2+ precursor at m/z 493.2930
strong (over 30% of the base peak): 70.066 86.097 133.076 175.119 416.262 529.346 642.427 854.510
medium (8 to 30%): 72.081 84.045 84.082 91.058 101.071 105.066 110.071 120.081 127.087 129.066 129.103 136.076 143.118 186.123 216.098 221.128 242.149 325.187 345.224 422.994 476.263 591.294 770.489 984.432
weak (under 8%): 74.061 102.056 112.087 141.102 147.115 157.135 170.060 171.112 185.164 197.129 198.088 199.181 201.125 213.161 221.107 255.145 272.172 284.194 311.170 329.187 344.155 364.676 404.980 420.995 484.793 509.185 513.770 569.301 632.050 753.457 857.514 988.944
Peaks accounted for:
- y1 +R, 175.119
- y3 +GL, 345.224
- y4 +A, 416.262
- y5 +L, 529.346
- y6 +L, 642.427
- y7 +Q, 770.489
- y8 +S, 857.514
- b2 +GA, 129.066
- b3 +S, 216.098
- b4 +Q, 344.155
- y7-NH3, 753.457
- b3-H2O, 198.088
- a2, 101.071
- internal-GL-CO, 143.118
- internal-GL, 171.112
- internal-QL, 242.149
- immonium Q-NH3, 84.045
- immonium L/I, 86.097
- immonium R-NH3, 112.087
Sequence: GASQLLAGLR (0.99)
Modifications: none
Elemental formula: C42H76N14O13
Mass error: -0.2 ppm
Explained intensity: 49%
Bond coverage: 7 of 9
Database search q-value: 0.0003

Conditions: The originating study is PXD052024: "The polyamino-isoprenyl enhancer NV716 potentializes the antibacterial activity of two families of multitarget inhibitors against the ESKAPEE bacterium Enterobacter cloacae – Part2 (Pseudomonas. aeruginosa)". The sample was prepared from Pseudomonas aeruginosa BWHPSA046. Conditions of this sample: strain: PAO1; material: total cell lysate; extract: streptavidin enrichment of desthiobiotin-clicked proteins. The digesting enzyme was trypsin. MS used: Q Exactive Plus. Peaks come from MaxQuant's processed lists, in which most multiply charged fragments are given as 1+.